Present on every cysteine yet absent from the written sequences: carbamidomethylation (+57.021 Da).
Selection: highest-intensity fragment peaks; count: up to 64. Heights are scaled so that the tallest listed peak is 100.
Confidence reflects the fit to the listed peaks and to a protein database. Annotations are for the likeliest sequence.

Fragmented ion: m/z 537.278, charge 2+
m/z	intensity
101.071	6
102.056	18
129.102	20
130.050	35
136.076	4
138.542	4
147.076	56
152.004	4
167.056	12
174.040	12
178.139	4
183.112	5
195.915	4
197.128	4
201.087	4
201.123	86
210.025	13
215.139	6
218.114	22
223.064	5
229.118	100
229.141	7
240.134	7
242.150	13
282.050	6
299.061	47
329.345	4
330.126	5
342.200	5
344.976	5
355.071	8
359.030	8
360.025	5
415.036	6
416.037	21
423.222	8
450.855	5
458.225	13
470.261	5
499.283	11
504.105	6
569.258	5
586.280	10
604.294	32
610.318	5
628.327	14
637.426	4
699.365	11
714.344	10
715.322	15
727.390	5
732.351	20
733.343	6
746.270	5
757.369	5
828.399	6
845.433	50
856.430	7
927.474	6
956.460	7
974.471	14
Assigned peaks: imm Q = 101.071, imm E = 102.056, y1-NH3 = 130.050, y1 = 147.076, y2-NH3 = 201.087, a2 = 201.123, y2 = 218.114, b2 = 229.118, internal LQ = 242.150, y3-NH3 = 330.126, b3 = 342.200, y7²⁺ = 423.222, internal KEEA = 458.225, b4 = 470.261, internal ELQK = 499.283, y5-H2O = 586.280, y5 = 604.294, y6-H2O = 714.344, y6-NH3 = 715.322, b6 = 727.390, y6 = 732.351, y7-NH3 = 828.399, y7 = 845.433, b7 = 856.430, b8 = 927.474, y8-H2O = 956.460, y8 = 974.471
Assignment: VELQKEEAQ
Confidence in the match: 99%
Formula: C45H76N12O18 | Calculated mass: 1072.5401 Da | Matched intensity: 67% | Bond coverage: 7 of 8 | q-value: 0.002 | Neutral mass: 1072.541 Da

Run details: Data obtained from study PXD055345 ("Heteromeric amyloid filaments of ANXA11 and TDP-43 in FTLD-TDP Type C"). The analysed material came from Homo sapiens. Recorded for this sample: material: prefrontal cortex, sarkosyl-insoluble filament extract; clinical group: FTLD-TDP type C; extract: sarkosyl-insoluble, chymotrypsin digest; fraction: 5. The enzyme used for digestion was chymotrypsin. Spectra were recorded on Q Exactive Plus using HCD fragmentation.